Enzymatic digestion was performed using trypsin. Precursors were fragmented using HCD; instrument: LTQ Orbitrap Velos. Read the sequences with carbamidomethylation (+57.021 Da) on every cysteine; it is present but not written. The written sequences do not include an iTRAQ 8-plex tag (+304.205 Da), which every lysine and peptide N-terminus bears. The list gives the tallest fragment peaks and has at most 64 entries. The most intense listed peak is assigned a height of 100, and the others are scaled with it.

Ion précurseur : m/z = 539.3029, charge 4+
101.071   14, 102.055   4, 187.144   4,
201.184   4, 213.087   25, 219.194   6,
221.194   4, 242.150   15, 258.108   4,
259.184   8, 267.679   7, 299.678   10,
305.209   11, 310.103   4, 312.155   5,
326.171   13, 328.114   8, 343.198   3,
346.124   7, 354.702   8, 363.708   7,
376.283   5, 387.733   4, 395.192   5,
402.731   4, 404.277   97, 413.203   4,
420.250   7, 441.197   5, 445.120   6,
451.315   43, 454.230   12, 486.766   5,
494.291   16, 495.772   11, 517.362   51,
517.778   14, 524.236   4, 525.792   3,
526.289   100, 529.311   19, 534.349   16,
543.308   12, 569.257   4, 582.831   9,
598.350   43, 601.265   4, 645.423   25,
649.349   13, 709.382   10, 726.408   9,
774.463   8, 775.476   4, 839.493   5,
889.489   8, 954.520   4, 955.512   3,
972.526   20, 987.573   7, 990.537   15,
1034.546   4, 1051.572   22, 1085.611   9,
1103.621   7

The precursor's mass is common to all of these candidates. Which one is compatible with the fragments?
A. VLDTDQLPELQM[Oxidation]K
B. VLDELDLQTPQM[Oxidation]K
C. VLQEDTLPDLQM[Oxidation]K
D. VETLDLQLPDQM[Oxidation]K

Choice C, VLQEDTLPDLQM[Oxidation]K.

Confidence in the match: 99%
Peak annotations: 101.071 (Imm-Q); 102.055 (Imm-E); 213.087 (int PD); 242.150 (int LQ); 258.108 (int QE); 267.679 (y2-CH4SO^2); 299.678 (y2^2); 305.209 (intact tag); 326.171 (int LPD); 328.114 (int EDT-H2O); 346.124 (int EDT); 363.708 (y3^2); 376.283 (a1); 404.277 (b1); 420.250 (y4^2); 451.315 (y1); 454.230 (int PDLQ); 494.291 (y6-CH4SO^2); 517.362 (b2); 517.778 (y6-NH3^2); 526.289 (y6^2); 534.349 (y2-CH4SO); 582.831 (y7^2); 598.350 (y2); 601.265 (int PDLQM[Oxidation]); 645.423 (b3); 709.382 (y3-NH3); 726.408 (y3); 774.463 (b4); 775.476 (b4 13C); 839.493 (y4); 889.489 (b5); 954.520 (y5); 955.512 (y5 13C); 972.526 (b6-H2O); 987.573 (y6-CH4SO); 990.537 (b6); 1034.546 (y6-NH3); 1051.572 (y6); 1085.611 (b7-H2O); 1103.621 (b7)